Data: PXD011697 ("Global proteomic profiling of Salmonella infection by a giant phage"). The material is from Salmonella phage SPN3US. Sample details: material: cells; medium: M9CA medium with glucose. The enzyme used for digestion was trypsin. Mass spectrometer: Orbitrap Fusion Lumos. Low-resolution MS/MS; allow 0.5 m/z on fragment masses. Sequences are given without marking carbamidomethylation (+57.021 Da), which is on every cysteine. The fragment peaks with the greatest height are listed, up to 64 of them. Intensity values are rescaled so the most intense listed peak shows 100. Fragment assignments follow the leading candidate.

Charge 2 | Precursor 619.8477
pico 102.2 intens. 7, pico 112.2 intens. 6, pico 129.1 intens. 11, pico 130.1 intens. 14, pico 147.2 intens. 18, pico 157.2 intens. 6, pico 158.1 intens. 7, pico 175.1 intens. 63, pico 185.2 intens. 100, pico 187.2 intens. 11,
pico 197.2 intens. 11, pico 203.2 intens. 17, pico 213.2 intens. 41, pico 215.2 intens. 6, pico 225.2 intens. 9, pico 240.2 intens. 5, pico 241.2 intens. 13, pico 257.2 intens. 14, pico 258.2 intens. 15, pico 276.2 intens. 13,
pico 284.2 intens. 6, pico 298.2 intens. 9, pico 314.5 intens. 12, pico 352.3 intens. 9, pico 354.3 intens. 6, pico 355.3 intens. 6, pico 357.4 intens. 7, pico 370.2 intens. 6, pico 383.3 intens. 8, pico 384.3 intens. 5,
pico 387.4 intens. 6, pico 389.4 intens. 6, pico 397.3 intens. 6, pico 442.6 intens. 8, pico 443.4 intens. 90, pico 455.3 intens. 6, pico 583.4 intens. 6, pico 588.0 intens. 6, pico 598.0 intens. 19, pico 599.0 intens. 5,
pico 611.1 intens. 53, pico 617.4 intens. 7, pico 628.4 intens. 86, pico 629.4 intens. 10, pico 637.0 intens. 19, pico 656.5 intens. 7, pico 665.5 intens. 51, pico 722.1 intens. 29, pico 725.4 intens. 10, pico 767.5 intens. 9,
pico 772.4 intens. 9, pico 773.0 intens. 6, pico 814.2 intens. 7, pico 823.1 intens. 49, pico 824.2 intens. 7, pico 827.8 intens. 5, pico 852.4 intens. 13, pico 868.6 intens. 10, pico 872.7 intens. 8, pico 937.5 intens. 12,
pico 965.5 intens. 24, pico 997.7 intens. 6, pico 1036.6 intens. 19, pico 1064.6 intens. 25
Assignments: {"175.1": "y1", "387.4": "y3", "628.4": "y6", "443.4": "y8++", "112.2": "b1", "225.2": "b2", "354.3": "b3", "455.3": "b4", "852.4": "b8", "965.5": "b9", "1064.6": "b10", "158.1": "y1-NH3", "370.2": "y3-NH3", "767.5": "y7-NH3", "868.6": "y8-NH3", "997.7": "y9-NH3", "197.2": "a2", "583.4": "a5", "937.5": "a9", "1036.6": "a10", "257.2": "y2-NH3 or y5-H2O++", "611.1": "prec-H2O++", "629.4": "y6 M+1"}
Likeliest peptide: [-18.0106]-EIETRPGSIVR (0.75)
Precursor neutral mass: 1237.681 Da